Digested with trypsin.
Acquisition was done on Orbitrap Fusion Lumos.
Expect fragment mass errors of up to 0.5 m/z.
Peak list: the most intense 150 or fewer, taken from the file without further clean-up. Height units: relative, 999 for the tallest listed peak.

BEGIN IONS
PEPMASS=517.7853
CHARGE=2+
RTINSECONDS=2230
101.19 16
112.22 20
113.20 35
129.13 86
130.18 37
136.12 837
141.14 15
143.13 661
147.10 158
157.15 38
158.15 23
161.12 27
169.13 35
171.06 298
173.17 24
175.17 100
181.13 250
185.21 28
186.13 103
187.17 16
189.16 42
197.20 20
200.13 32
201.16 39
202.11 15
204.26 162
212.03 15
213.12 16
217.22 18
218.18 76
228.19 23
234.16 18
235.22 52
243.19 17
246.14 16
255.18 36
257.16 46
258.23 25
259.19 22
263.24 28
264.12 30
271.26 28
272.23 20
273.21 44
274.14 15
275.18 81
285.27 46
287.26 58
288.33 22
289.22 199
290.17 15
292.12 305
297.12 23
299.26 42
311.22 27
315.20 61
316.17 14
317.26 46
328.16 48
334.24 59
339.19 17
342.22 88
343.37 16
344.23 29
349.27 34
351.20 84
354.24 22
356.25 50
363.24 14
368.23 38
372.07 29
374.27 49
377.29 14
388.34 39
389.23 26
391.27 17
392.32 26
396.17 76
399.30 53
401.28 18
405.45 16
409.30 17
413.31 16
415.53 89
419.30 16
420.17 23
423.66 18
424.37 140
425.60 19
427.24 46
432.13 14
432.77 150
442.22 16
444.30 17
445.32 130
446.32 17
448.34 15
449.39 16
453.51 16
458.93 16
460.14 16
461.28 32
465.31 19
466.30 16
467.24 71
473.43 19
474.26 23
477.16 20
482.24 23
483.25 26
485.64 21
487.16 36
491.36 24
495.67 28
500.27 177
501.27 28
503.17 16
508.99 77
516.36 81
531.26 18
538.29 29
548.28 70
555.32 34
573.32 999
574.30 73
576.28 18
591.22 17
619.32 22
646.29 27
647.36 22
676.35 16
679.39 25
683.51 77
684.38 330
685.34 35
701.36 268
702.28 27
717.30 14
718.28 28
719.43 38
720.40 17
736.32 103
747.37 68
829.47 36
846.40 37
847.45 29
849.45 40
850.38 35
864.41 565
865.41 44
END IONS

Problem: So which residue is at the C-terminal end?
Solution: K (lysine).

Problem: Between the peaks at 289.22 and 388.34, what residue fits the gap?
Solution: The spacing of 99.12 matches valine (V), whose residue mass is 99.07.

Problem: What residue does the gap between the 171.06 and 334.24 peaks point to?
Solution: That is a gap of 163.18, so it matches tyrosine (Y) (residue mass 163.06).

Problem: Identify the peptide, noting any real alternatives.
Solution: AVYQGAGVAAK [very high]

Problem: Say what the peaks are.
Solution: 129.13 [y1-H2O] | 136.12 [imm(Y)] | 143.13 [a2] | 147.10 [y1] | 171.06 [b2] | 200.13 [y2-H2O] | 201.16 [y2-NH3] | 218.18 [y2] | 289.22 [y3] | 334.24 [b3] | 351.20 [y8^2+] | 388.34 [y4] | 432.77 [y9^2+] | 445.32 [y5] | 446.32 [y5 M+1] | 573.32 [y7] | 574.30 [y7 M+1] | 684.38 [y8-NH3] | 685.34 [y8-NH3 M+1] | 701.36 [y8] | 702.28 [y8 M+1] | 864.41 [y9] | 865.41 [y9 M+1]

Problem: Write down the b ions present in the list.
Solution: b2 and b3.

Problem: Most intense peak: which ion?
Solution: The ion y7 accounts for m/z 573.32: the last 7 residues (GAGVAAK), charge 1+.

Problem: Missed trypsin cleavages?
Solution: No, none.